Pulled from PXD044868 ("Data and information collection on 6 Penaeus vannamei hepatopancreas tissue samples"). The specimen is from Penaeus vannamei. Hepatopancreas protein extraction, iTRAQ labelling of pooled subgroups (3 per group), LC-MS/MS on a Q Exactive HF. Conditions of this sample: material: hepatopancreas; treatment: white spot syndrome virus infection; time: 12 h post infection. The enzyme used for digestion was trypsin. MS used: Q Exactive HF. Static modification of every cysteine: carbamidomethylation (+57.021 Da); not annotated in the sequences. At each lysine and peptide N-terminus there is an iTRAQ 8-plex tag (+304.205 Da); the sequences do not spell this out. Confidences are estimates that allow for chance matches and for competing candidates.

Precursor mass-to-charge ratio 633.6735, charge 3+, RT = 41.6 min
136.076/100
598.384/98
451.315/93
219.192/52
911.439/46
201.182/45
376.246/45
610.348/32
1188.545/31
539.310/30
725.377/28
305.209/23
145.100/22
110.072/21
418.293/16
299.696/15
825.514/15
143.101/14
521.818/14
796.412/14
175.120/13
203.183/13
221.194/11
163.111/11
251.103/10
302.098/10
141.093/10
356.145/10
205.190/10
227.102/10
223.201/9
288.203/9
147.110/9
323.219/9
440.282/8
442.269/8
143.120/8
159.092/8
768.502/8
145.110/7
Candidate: AYAN[Deamidated]ADYGGIFK
Conf.: firm
Formula: C74[13C]14H131N19[15N]2O25
Explained intensity: 61%
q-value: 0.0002
Stretches of unproven order: none
Ions assigned: Y immonium at 136.076; y(2)++ at 299.696; int N[Deamidated]AD at 302.098; tag ion at 305.209; b(1)+ at 376.246; y(1)+ at 451.315; b(2)+ at 539.310; y(2)+ at 598.384; b(3)+ at 610.348; b(4)+ at 725.377; b(5)+ at 796.412; y(5)+ at 825.514; b(6)+ at 911.439; b(9)+ at 1188.545